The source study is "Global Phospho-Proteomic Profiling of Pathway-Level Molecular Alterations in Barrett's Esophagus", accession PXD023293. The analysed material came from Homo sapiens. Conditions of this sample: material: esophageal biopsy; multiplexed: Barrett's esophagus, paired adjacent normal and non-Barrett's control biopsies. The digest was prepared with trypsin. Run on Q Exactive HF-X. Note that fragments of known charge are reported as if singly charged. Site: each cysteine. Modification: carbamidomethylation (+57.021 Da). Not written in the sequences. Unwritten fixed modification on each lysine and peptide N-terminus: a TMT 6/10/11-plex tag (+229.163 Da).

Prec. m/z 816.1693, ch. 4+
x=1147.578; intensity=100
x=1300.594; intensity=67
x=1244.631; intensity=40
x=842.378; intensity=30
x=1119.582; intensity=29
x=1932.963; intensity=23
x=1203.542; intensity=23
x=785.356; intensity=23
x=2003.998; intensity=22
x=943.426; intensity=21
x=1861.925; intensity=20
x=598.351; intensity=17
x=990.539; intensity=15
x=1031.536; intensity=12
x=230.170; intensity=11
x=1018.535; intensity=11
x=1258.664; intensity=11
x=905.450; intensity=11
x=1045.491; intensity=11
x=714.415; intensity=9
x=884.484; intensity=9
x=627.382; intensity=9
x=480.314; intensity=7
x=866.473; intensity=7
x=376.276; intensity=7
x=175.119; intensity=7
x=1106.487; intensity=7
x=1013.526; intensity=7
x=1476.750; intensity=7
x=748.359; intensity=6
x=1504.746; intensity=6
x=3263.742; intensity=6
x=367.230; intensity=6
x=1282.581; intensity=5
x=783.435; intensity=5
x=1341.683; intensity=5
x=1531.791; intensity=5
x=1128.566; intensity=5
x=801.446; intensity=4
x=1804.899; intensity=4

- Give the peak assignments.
  175.119 is y1 +R; 748.359 is y8; 1045.491 is y11 +PAE; 1531.791 is y13 +KE; 1804.899 is y15 +SW; 1861.925 is y16 +G; 1932.963 is y17 +A; 2003.998 is y18 +A; 367.230 is b1 +H; 480.314 is b2 +L; 627.382 is b3 +F; 714.415 is b4 +S; 801.446 is b5 +S; 1031.536 is b7 +TE; 1258.664 is b9 +NL; 783.435 is b5-H2O; 884.484 is b6-H2O; 1013.526 is b7-H2O; 230.170 is whole tag

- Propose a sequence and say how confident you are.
  HLFSSTENLAAGSWKEPAEGGGLSSDR
How sure: 99%

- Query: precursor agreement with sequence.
  m/z calculated: 816.1690. Resulting error: +0.4 ppm.